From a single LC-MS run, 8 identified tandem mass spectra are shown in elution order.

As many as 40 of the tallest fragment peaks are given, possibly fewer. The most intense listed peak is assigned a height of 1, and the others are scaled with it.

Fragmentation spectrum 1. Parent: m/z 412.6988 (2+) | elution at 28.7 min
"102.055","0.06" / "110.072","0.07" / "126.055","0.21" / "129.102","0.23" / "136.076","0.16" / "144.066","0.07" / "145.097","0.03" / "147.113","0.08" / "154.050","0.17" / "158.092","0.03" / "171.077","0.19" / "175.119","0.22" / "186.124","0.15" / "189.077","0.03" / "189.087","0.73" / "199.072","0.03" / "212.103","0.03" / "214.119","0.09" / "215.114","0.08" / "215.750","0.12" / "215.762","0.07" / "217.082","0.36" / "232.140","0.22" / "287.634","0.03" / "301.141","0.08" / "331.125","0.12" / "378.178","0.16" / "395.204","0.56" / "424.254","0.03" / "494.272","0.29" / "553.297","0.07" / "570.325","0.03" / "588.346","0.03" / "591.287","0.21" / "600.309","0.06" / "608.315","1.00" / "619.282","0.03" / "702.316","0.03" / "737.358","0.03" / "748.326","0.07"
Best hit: SENVYGR
Probability correct: 99%
Other candidates: none in contention
Precursor error: +0.7 ppm | Intensity explained: 72% | Residues the ladder does not order: none
Peak labels: 102.055 = imm(E), 136.076 = imm(Y), 158.092 = y1-17, 175.119 = y1, 186.124 = int NV-28, 189.087 = a2, 199.072 = b2-18, 214.119 = int NV, 215.114 = y2-17, 217.082 = b2, 232.140 = y2, 331.125 = b3, 378.178 = y3-17, 395.204 = y3, 494.272 = y4, 591.287 = y5-17, 608.315 = y5, 737.358 = y6

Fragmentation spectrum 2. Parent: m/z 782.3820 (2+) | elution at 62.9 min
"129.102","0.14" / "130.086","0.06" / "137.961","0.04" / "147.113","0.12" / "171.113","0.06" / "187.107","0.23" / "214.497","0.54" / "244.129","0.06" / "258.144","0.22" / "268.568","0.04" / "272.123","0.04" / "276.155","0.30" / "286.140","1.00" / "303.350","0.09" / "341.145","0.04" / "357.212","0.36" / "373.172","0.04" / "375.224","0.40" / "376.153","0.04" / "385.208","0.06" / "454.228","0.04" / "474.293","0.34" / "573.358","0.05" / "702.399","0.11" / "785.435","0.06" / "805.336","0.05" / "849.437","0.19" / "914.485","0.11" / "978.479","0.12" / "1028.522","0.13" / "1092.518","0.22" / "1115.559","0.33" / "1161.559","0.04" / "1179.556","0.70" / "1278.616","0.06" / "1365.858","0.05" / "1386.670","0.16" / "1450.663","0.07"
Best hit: IGDVSTEMEEVVQK
Probability correct: 90%
Other candidates: none in contention
Precursor error: -0.2 ppm | Intensity explained: 50% | Residues the ladder does not order: T6-Q13
Peak labels: 129.102 = y1-18, 130.086 = y1-17, 147.113 = y1, 171.113 = b2, 187.107 = int VS, 258.144 = a3, 272.123 = int GDV, 286.140 = b3, 357.212 = y3-17, 385.208 = b4, 454.228 = b5-18, 1092.518 = y9, 1179.556 = y10, 1278.616 = y11, 1450.663 = y13

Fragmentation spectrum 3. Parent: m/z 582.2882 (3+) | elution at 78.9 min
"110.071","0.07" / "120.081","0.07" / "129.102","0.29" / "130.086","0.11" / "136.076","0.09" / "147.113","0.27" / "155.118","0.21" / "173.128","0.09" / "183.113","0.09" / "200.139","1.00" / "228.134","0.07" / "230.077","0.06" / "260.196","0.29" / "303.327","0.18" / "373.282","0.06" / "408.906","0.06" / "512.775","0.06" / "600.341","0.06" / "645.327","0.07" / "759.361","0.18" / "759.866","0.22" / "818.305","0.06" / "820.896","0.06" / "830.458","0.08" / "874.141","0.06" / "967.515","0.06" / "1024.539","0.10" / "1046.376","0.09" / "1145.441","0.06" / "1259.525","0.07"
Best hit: NINDTYGHDAGDVILK
Probability correct: 90%
Other candidates: none in contention
Precursor error: -0.0 ppm | Intensity explained: 71% | Residues the ladder does not order: N1-I2, N3-Y6, D9-V13
Peak labels: 110.071 = imm(H), 129.102 = y1-18, 130.086 = y1-17, 136.076 = imm(Y), 147.113 = y1, 200.139 = a2, 228.134 = b2, 230.077 = int ND, 260.196 = y2, 373.282 = y3, 512.775 = y10^2+, 759.361 = y14^2+, 759.866 = y14^2+ isotope, 830.458 = y8, 967.515 = y9, 1024.539 = y10

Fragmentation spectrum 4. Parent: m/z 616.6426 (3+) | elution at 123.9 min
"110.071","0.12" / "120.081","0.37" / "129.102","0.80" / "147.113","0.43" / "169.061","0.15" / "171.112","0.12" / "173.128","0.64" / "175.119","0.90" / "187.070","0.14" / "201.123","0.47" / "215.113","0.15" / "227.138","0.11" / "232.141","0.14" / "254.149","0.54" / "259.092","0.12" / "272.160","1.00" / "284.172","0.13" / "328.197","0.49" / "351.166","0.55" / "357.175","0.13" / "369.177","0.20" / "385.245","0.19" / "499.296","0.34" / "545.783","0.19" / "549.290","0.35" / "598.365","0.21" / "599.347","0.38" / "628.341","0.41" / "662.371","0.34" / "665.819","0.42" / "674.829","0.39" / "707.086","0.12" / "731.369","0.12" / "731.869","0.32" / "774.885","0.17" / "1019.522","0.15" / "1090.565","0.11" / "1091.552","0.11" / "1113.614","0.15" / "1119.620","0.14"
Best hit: EGISLEEAEDILHQHK
Probability correct: 99%
Other candidates: none in contention
Precursor error: -0.1 ppm | Intensity explained: 42% | Residues the ladder does not order: E1-G2, E9-I11, H13-Q14
Peak labels: 110.071 = imm(H), 129.102 = y1-18, 147.113 = y1, 169.061 = b2-18, 187.070 = b2, 272.160 = a3, 284.172 = y2, 369.177 = b4-18, 545.783 = y9^2+, 549.290 = y4, 662.371 = y5, 665.819 = y11-18^2+, 674.829 = y11^2+, 731.369 = y12^2+, 774.885 = y13^2+, 1019.522 = y8, 1090.565 = y9

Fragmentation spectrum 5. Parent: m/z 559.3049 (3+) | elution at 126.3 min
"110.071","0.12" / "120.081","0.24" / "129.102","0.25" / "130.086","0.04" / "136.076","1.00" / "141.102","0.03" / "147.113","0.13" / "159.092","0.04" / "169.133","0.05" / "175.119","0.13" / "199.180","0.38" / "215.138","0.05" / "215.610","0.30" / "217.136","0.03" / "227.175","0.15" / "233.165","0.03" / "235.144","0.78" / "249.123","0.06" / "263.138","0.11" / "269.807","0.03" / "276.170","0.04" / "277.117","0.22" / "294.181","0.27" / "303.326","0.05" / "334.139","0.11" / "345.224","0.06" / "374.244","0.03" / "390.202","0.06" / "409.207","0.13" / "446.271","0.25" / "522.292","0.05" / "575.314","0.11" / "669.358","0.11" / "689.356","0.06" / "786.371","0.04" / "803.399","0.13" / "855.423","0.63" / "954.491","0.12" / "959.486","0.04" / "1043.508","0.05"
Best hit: IIFEITGVNNETAVR
Probability correct: 99%
Other candidates: none in contention
Precursor error: -0.7 ppm | Intensity explained: 27% | Residues the ladder does not order: E4-T6, G7-V8, A13-V14
Peak labels: 120.081 = imm(F), 175.119 = y1, 199.180 = a2, 227.175 = b2, 345.224 = y3, 374.244 = b3, 390.202 = int IFE, 446.271 = y4, 575.314 = y5, 689.356 = y6, 786.371 = y7-17, 803.399 = y7, 959.486 = y9, 1043.508 = y10-17

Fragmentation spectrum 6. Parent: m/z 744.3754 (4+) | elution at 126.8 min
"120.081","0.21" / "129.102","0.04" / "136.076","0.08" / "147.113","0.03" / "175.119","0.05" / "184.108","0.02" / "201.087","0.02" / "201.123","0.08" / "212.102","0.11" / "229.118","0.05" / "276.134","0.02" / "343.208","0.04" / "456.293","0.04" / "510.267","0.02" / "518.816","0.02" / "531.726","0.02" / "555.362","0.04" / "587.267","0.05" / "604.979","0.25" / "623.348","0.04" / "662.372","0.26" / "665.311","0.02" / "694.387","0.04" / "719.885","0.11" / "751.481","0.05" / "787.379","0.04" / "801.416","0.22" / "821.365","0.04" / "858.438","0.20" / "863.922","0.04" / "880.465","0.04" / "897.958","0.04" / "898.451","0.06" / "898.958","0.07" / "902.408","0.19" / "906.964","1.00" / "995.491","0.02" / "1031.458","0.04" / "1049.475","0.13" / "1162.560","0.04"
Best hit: DIDKDTVDFIPNYDGTEREPVVLPAR
Probability correct: 99%
Other candidates: none in contention
Precursor error: +0.2 ppm | Intensity explained: 90% | Residues the ladder does not order: D1-I2, D3-D5, T6-V7, G15-E17, R18-E19, P20-V21, P24-A25
Peak labels: 120.081 = imm(F), 136.076 = imm(Y), 175.119 = y1, 184.108 = int PN-28, 201.123 = a2, 212.102 = int PN, 229.118 = b2, 343.208 = y3, 456.293 = y4, 518.816 = y9^2+, 555.362 = y5, 587.267 = b5, 604.979 = y16^3+, 662.372 = y12^2+, 719.885 = y13^2+, 751.481 = y7, 787.379 = b7, 801.416 = y14^2+, 858.438 = y15^2+, 897.958 = y16-18^2+, 898.451 = y16-17^2+, 898.958 = y16-17^2+ isotope, 902.408 = b8, 906.964 = y16^2+, 1031.458 = b9-18, 1049.475 = b9, 1162.560 = b10
Likely also present: AEYEDWAITSFR (2+), giving 201.087 = b2, 510.267 = y4, 623.348 = y5, 694.387 = y6, 880.465 = y7, 995.491 = y8

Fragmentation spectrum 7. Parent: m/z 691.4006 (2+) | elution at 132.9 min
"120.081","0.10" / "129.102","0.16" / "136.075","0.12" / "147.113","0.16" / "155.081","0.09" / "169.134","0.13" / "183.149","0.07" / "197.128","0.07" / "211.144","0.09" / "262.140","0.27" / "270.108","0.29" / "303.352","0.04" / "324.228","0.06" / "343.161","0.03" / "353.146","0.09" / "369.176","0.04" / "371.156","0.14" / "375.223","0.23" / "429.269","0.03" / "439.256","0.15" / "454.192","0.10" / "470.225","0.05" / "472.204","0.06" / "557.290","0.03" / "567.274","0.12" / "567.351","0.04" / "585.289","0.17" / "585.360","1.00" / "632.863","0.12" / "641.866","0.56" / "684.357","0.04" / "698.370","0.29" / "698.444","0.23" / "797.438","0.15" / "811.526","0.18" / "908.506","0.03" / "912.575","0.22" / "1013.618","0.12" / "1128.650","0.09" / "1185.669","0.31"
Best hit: VPGDTTLIPLLDK
Probability correct: 99%
Other candidates: none in contention
Precursor error: +0.2 ppm | Intensity explained: 85% | Residues the ladder does not order: P9-L10
Peak labels: 129.102 = y1-18, 147.113 = y1, 155.081 = int PG, 169.134 = a2, 183.149 = int IP-28, 197.128 = b2, 211.144 = int IP, 262.140 = y2, 270.108 = int PGD, 324.228 = int LIP, 369.176 = b4, 371.156 = int PGDT, 375.223 = y3, 429.269 = int TTLI, 439.256 = int PLLD, 470.225 = b5, 472.204 = int PGDTT, 567.351 = y5-18, 585.289 = int PGDTTL, 585.360 = y5, 632.863 = y12-18^2+, 641.866 = y12^2+, 684.357 = b7, 698.444 = y6, 797.438 = b8, 811.526 = y7, 912.575 = y8, 1013.618 = y9, 1128.650 = y10, 1185.669 = y11

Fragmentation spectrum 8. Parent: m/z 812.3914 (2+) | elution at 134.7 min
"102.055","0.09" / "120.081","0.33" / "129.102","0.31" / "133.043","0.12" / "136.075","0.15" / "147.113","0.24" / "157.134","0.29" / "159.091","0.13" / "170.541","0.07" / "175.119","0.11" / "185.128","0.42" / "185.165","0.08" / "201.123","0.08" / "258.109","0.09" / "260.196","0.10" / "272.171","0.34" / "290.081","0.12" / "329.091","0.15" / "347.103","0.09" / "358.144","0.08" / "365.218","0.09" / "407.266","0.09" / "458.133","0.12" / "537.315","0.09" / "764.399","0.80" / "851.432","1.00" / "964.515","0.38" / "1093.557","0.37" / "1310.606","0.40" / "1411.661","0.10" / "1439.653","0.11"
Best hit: IAEGC(cam)EISPMEFLK
Probability correct: 99%
Other candidates: none in contention
Precursor error: -0.1 ppm | Intensity explained: 82% | Residues the ladder does not order: I1-A2, G4-C5, P9-E11
Peak labels: 102.055 = imm(E), 120.081 = imm(F), 129.102 = y1-18, 133.043 = imm(C(cam)), 147.113 = y1, 157.134 = a2, 185.128 = b2, 201.123 = int IS, 258.109 = int AEG, 260.196 = y2, 290.081 = int C(cam)E, 329.091 = int EGC(cam)-18, 347.103 = int EGC(cam), 358.144 = int PME, 407.266 = y3, 764.399 = y6, 851.432 = y7, 964.515 = y8, 1093.557 = y9, 1310.606 = y11, 1439.653 = y12

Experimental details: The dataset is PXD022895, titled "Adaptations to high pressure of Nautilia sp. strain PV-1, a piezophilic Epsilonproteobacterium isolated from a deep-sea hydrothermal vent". Sample source (organism): Nautilia sp. PV-1. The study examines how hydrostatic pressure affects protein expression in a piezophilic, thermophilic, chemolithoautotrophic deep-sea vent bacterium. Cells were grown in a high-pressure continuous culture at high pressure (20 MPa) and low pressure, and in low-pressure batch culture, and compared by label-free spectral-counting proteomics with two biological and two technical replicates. Cells lysed in Laemmli buffer with sonication and urea, SDS-PAGE gel bands trypsin-digested, peptides desalted on a precolumn and separated on a 75 µm nano column; label-free spectral counting on Q Exactive HF with nanoelectrospray. Sample conditions: strain: PV-1; material: cells; genome: NZ_CP026530. Proteolysis was carried out with trypsin. These spectra were measured on Q Exactive HF.